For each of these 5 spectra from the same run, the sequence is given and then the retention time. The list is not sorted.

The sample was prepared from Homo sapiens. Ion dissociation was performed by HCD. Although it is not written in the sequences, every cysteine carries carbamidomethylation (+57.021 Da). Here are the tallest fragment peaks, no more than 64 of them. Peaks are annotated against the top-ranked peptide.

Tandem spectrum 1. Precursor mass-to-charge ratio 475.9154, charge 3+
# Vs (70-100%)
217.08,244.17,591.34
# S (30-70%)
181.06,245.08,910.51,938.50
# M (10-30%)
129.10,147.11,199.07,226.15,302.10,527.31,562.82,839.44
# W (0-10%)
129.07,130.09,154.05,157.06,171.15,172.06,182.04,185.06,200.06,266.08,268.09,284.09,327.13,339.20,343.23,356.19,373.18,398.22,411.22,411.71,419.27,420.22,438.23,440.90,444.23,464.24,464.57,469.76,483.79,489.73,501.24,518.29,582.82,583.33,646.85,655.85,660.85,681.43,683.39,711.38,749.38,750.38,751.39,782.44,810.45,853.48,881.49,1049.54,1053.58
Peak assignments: y11²⁺ 591.34 | y2 244.17 | a2 217.08 | b2 245.08 | y9²⁺ 527.31 | y2-H2O 226.15 | y10²⁺ 562.82 | y1-H2O 129.10 | b3 302.10 | y1 147.11 | y8²⁺ 483.79 | y3 343.23 | y7²⁺ 419.27 | y6 681.43 | y12-H2O²⁺ 646.85 | y1-NH3 130.09 | b3-H2O 284.09 | y11-NH3²⁺ 13C 583.33 | y11-NH3²⁺ 582.82 | y12²⁺ 655.85 | int(GA) 129.07 | int(PLQ) 339.20 | int(SER) 373.18
Likeliest peptide: DEGASERPLQVPK - 99%
RT: 33.1 min

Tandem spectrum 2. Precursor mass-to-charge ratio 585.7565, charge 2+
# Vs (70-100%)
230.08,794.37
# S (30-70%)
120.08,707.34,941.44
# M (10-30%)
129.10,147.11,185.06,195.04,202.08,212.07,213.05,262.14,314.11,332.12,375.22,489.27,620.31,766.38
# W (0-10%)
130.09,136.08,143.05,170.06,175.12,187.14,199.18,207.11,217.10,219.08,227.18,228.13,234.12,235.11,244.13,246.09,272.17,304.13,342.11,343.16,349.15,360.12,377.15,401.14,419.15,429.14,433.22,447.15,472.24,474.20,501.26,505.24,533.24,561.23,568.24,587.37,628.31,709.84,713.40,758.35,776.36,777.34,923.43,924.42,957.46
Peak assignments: b2 230.08 | y7 794.37 | y6 707.34 | y8 941.44 | F immonium 120.08 | y2 262.14 | y5 620.31 | y4 489.27 | b2-H2O 212.07 | b2-NH3 213.05 | a2 202.08 | y3 375.22 | y1 147.11 | y1-H2O 129.10 | b3 377.15 | b3-NH3 360.12 | y1-NH3 130.09 | b4-NH3 447.15 | y4-NH3 472.24 | int(NL) 228.13 | y7-H2O 776.36 | int(MN) 246.09 | int(FS-CO) 207.11 | int(NLD) 343.16 | y7-NH3 777.34 | int(FS) 235.11 | y8-NH3 924.42 | a3 349.15 | y8-H2O 923.43 | int(FS-H2O) 217.10 | int(MNLD) 474.20 | int(SM) 219.08 | y2-H2O 244.13
Likeliest peptide: DNFSSMNLDK - 99%
RT: 38.8 min

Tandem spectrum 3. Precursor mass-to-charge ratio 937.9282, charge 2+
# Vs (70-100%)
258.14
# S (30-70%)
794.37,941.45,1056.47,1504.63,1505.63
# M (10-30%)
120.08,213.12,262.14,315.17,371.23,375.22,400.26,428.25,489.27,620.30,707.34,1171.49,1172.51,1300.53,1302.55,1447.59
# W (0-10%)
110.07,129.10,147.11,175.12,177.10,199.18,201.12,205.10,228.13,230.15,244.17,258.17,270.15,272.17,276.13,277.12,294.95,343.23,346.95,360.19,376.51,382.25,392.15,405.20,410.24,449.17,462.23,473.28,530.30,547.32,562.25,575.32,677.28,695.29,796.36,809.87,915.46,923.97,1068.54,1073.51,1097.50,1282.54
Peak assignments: b3 258.14 | y13 13C 1505.63 | y13 1504.63 | y7 794.37 | y9 1056.47 | y8 941.45 | y10 1171.49 | F immonium 120.08 | y11 1300.53 | y4 489.27 | y2 262.14 | y12 1447.59 | y6 707.34 | a5 400.26 | b5 428.25 | b4 371.23 | y3 375.22 | y5 620.30 | a4 343.23 | y11-H2O 1282.54 | y1-H2O 129.10 | b6 575.32 | int(GF-CO) 177.10 | int(FE) 277.12 | a6 547.32 | y1 147.11 | b5-H2O 410.24 | a3 230.15 | int(GFED) 449.17 | int(NL) 228.13 | int(GF) 205.10
Likeliest peptide: SGLLGFEDN(+0.98)FSSMNLDK - 99%
RT: 62.4 min

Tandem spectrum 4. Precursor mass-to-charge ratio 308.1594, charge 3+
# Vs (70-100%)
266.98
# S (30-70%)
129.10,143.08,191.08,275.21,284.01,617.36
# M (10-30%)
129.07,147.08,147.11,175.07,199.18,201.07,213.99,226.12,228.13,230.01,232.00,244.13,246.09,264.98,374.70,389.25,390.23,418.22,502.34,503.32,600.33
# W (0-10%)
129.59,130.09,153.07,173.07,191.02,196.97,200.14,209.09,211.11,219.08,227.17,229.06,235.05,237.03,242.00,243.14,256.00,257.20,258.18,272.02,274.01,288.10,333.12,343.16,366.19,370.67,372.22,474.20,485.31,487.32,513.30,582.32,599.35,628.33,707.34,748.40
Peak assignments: y5 617.36 | y2 275.21 | y1-H2O 129.10 | y4 503.32 | a2 147.08 | y5-NH3 600.33 | y3 390.23 | y1 147.11 | y7²⁺ 418.22 | y6²⁺ 374.70 | b2 175.07 | y3-H2O 372.22 | y2-H2O 257.20 | y1-NH3 130.09 | int(NLD) 343.16 | int(SMN) 333.12 | y4-H2O 485.31 | y5-H2O 599.35 | y6 748.40 | y2-NH3²⁺ 129.59 | int(MNLD) 474.20 | y6-NH3²⁺ 366.19 | y2-NH3 258.18 | b3-H2O 288.10
Likeliest peptide: SSMNLDKK - 99%
RT: 23.6 min

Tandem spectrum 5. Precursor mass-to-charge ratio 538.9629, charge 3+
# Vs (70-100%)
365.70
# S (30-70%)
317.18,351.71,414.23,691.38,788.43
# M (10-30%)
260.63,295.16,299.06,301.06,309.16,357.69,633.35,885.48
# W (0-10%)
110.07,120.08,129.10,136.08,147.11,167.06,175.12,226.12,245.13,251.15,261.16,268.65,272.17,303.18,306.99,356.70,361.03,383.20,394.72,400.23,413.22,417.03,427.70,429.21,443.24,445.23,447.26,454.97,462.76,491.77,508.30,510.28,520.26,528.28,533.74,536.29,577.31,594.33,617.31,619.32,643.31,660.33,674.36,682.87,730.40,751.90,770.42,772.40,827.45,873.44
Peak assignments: b6²⁺ 365.70 | y7 788.43 | b5²⁺ 317.18 | b7²⁺ 414.23 | y6 691.38 | y8 885.48 | b5 633.35 | y1-H2O 129.10 | b4 536.29 | y7²⁺ 394.72 | b8²⁺ 462.76 | int(HREP) 520.26 | H immonium 110.07 | y8²⁺ 443.24 | b6-H2O²⁺ 356.70 | b2 251.15 | b6 730.40 | y2 261.16 | y7-H2O 770.42 | y4 447.26 | int(REP) 383.20 | int(PPFS) 429.21 | y5 594.33 | y1 147.11 | y6-NH3 674.36 | b7 827.45 | int(PPFSV) 528.28 | y12²⁺ 682.87 | b11-H2O²⁺ 619.32 | y9²⁺ 491.77 | b4²⁺ 268.65 | F immonium 120.08 | a4 508.30 | int(PF) 245.13
Likeliest peptide: IHREPPPPPFSVNK - 99%
RT: 34.0 min